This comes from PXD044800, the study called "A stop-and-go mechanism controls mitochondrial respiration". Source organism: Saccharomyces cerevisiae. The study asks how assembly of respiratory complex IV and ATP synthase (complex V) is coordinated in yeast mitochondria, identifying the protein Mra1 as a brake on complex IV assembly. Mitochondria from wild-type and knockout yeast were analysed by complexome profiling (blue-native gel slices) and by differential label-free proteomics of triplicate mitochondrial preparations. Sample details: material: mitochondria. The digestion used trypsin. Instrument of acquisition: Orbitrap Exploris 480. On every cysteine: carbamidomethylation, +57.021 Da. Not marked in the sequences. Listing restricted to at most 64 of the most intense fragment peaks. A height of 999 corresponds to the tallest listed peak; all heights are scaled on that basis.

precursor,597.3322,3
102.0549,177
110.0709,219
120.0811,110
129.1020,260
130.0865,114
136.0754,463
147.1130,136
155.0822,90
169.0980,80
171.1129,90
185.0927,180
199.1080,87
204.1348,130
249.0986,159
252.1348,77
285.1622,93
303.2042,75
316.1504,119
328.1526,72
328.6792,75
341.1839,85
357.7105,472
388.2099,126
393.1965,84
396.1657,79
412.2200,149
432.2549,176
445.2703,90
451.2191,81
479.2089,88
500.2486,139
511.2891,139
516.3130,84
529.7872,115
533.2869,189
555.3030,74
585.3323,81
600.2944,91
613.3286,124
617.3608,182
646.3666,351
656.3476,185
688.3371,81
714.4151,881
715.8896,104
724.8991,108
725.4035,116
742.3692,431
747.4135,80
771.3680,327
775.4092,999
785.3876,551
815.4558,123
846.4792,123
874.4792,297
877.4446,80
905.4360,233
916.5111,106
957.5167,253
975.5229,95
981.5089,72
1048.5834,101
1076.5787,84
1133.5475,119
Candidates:
1) TRFQLEVTTPTAAAVGK - almost certain, 99%
Explained intensity: 56%
From protein: Mitochondrial 2-oxodicarboxylate carrier 2 (ODC2, Q99297)
Residues whose order the peaks leave open: T1-Q4
Marked peaks:
  775.4092 b6+
  714.4151 y8+
  357.7105 y8++
  646.3666 b5+
  874.4792 b7+
  129.1020 y1-H2O+
  957.5167 b8-H2O+
  533.2869 b4+
  617.3608 y7+
  102.0549 Imm-E
  412.2200 PTAAA internal
  511.2891 PTAAAV internal
  147.1130 y1+
  204.1348 y2+
  388.2099 b6++
  815.4558 y9+
  846.4792 a7+
  529.7872 b9-H2O++
  130.0865 y1-NH3+
  120.0811 Imm-F
  916.5111 y10+
  1048.5834 a9+
  975.5229 b8+
  445.2703 y5+
  171.1129 AV internal
  199.1080 TP internal
  341.1839 PTAA internal
  1076.5787 b9+
  516.3130 y6+
  747.4135 a6+
  303.2042 y3+